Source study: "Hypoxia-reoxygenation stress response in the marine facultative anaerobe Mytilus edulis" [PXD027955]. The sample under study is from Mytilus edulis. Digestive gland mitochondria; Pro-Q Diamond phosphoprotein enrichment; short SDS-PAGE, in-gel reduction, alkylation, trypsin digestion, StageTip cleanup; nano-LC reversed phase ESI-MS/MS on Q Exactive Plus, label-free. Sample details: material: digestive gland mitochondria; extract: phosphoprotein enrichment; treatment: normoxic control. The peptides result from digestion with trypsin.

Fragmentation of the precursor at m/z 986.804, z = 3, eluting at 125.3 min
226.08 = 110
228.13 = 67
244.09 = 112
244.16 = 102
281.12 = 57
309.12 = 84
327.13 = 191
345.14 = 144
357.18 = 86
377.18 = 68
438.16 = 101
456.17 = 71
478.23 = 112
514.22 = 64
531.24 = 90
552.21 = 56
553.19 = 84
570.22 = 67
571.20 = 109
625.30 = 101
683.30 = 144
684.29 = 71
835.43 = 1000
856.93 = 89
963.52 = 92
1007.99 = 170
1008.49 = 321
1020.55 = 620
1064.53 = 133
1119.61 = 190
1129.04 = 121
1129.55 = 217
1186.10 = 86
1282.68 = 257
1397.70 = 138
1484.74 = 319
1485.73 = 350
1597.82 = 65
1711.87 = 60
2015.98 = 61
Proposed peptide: ENTENIEISTDNLSDYVGKPLFTSDR isolated at M+1 (90%)
Mods: none; Molecular formula: C126H197N33O49; Monoisotopic mass: 2956.3938 Da; Bonds covered: 17 of 25; Neutral mass: 2957.390 Da (M+1 peak); Order not shown by the fragments: E1-N2, E4-I6, S9-D11, P20-L21, S24-R26
Peak annotations:
226.08 = 110 (b2-H2O+)
228.13 = 67 (int NI)
244.09 = 112 (b2+)
244.16 = 102 (n/a)
281.12 = 57 (n/a)
309.12 = 84 (n/a)
327.13 = 191 (b3-H2O+)
345.14 = 144 (b3+)
357.18 = 86 (int ENI)
377.18 = 68 (y3+)
438.16 = 101 (n/a)
456.17 = 71 (b4-H2O+)
478.23 = 112 (y4+)
514.22 = 64 (n/a)
531.24 = 90 (n/a)
552.21 = 56 (n/a)
553.19 = 84 (n/a)
570.22 = 67 (b5-H2O+)
571.20 = 109 (b5-NH3+)
625.30 = 101 (y5+)
683.30 = 144 (b6-H2O+)
684.29 = 71 (b6-NH3+)
835.43 = 1000 (y7+)
856.93 = 89 (n/a)
963.52 = 92 (y8+)
1007.99 = 170 (y18++)
1008.49 = 321 (y18++ isotope)
1020.55 = 620 (y9+)
1064.53 = 133 (y19++)
1119.61 = 190 (y10+)
1129.04 = 121 (y20++)
1129.55 = 217 (y20++ isotope)
1186.10 = 86 (n/a)
1282.68 = 257 (y11+)
1397.70 = 138 (y12+)
1484.74 = 319 (y13+)
1485.73 = 350 (y13+ isotope)
1597.82 = 65 (y14+)
1711.87 = 60 (y15+)
2015.98 = 61 (n/a)